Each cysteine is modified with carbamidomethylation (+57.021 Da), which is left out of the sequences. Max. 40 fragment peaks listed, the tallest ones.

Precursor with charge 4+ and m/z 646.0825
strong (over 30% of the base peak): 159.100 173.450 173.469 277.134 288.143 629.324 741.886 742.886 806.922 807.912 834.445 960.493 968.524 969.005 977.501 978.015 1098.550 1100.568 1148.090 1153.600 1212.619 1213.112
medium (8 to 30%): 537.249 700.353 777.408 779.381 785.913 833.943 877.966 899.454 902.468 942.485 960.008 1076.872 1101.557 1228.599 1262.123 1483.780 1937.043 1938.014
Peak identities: 159.10 (z1+), 288.14 (z2+), 629.32 (z5+), 700.35 (z6+), 899.45 (z8+), 1098.55 (z10+), 741.89 (z13++), 777.41 (z14++), 833.94 (z15++), 902.47 (z16++), 1153.60 (z20++), 277.13 (c2+), 537.25 (c4+), 779.38 (c6+), 1100.57 (c9+), 742.89 (c12++), 806.92 (c13++), 877.97 (c15++), 977.50 (c17++), 1148.09 (c20++), 1212.62 (c21++), 1228.60 (z11+H+), 834.45 (z15++ isotope), 1213.11 (c21++ isotope)
Sequence: QMYPELHIARVEQAAQAIPMER - high, 99%
Formula: C112H181N33O33S2 | Mass error: +2.6 ppm | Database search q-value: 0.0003 | Measured neutral mass: 2580.301 Da | Stretches of unproven order: Q1-M2, Y3-P4, E5-L6, R10-E12, I18-M20

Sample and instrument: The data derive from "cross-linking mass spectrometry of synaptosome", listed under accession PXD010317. The sample under study is from Mus musculus. Cross-linking mass spectrometry with the MS-cleavable cross-linker DSSO was used to map protein-protein interactions and complex architecture in synaptosome and microsome fractions from mouse hippocampus and cerebellum. Each preparation was fractionated by strong cation exchange and the later, higher-charged fractions were analysed by LC-MS. Conditions of this sample: run type: fraction series; strain: C57BL/6; material: cerebellum; extract: synaptosome fraction; treatment: DSSO cross-linking; fraction: SCX fraction 19. Proteins were cut into peptides with trypsin. Instrument used: LTQ Orbitrap Elite. Fragmentation used: ETD.